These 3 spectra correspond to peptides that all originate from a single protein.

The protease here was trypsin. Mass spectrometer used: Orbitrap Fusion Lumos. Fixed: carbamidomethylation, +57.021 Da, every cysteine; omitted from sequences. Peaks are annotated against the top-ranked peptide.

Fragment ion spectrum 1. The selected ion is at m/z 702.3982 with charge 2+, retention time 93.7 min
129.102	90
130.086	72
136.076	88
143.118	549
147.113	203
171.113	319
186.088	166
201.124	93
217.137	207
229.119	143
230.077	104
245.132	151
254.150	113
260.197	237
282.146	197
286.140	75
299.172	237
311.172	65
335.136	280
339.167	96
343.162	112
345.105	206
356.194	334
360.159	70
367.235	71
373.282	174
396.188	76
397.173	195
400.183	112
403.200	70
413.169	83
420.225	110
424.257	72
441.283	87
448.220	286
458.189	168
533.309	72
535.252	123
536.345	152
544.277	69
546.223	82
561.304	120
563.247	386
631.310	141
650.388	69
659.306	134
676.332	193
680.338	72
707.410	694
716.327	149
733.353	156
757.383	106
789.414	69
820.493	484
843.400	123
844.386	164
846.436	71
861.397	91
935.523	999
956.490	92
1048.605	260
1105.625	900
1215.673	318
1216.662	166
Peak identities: 935.523 -> y8+; 1105.625 -> y10+; 707.410 -> y6+; 143.118 -> a2+; 820.493 -> y7+; 356.194 -> b4+; 171.113 -> b2+; 1215.673 -> y11-H2O+; 448.220 -> int LGNY; 335.136 -> int GNY; 1048.605 -> y9+; 260.197 -> y2+; 299.172 -> b3+; 147.113 -> y1+; 282.146 -> b3-NH3+; 373.282 -> y3+; 186.088 -> int QG; 1216.662 -> y11-NH3+; 536.345 -> y4+; 229.119 -> int ID; 400.183 -> int DLGN; 339.167 -> b4-NH3+; 201.124 -> int ID-CO; 129.102 -> y1-H2O+; 136.076 -> immonium Y; 286.140 -> int GID; 130.086 -> y1-NH3+; 650.388 -> y5+
Peptide call: GLQGIDLGNYIIK [secure]

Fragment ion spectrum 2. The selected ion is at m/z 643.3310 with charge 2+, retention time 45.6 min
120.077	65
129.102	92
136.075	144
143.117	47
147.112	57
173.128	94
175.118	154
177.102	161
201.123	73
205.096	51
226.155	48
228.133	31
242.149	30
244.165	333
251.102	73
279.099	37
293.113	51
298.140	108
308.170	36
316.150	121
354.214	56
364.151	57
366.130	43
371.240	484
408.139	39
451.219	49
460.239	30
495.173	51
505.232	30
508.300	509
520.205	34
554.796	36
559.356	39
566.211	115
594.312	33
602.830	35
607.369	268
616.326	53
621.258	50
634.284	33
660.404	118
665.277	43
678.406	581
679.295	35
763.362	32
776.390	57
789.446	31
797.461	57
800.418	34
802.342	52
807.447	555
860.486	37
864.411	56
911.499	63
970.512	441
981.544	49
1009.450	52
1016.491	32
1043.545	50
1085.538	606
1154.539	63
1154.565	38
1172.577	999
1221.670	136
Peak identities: 1172.577 -> y10+; 1085.538 -> y9+; 678.406 -> y6+; 807.447 -> y7+; 508.300 -> y4+; 371.240 -> y3+; 970.512 -> y8+; 607.369 -> y5+; 175.118 -> y1+; 136.075 -> immonium Y; 316.150 -> b3+; 298.140 -> b3-H2O+; 173.128 -> a2+; 251.102 -> int DY-CO; 201.123 -> b2+; 364.151 -> int YEA; 354.214 -> y3-NH3+; 293.113 -> int YE; 495.173 -> int SDYE; 366.130 -> int SDY; 408.139 -> int DYE; 1154.565 -> y10-H2O+; 279.099 -> int DY; 308.170 -> int AVH; 679.295 -> b6+
Peptide call: ISDYEAVHPVR [secure]

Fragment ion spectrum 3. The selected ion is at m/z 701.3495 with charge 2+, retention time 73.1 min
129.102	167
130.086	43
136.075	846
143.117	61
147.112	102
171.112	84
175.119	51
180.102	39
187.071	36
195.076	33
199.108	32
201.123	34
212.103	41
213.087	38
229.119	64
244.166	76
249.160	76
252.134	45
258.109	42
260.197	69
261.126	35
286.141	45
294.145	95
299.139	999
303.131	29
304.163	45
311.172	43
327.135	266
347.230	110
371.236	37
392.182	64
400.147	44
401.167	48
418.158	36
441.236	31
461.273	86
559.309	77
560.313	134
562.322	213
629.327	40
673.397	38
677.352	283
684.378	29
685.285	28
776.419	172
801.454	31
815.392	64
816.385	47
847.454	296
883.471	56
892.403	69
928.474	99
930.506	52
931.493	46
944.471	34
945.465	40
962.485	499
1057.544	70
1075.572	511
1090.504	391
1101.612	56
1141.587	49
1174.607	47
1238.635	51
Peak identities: 299.139 -> a2+; 136.075 -> immonium Y; 1075.572 -> y10+; 962.485 -> y9+; 847.454 -> y8+; 677.352 -> y6+; 327.135 -> b2+; 562.322 -> y5+; 776.419 -> y7+; 129.102 -> y1-H2O+; 347.230 -> y3+; 147.112 -> y1+; 461.273 -> y4+; 171.112 -> int AV; 1057.544 -> y10-H2O+; 260.197 -> y2+; 392.182 -> int YLD; 229.119 -> int LD; 143.117 -> int AV-CO; 1238.635 -> y11+; 401.167 -> int DAVD; 286.141 -> int DAV; 130.086 -> y1-NH3+; 945.465 -> y9-NH3+; 187.071 -> int DA; 418.158 -> int DTNS; 201.123 -> int SL; 944.471 -> y9-H2O+; 303.131 -> int TNS
Peptide call: YYLDAVDTNSLK [secure]

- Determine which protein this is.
  Malonyl-CoA decarboxylase C-terminal domain-containing protein (g.17887, A0A1B6GPL9, Cuerna arida).

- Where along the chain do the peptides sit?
  ISDYEAVHPVR (249-259), GLQGIDLGNYIIK (341-353), YYLDAVDTNSLK (501-512).

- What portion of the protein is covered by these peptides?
  They cover 36 of 532 residues (7%).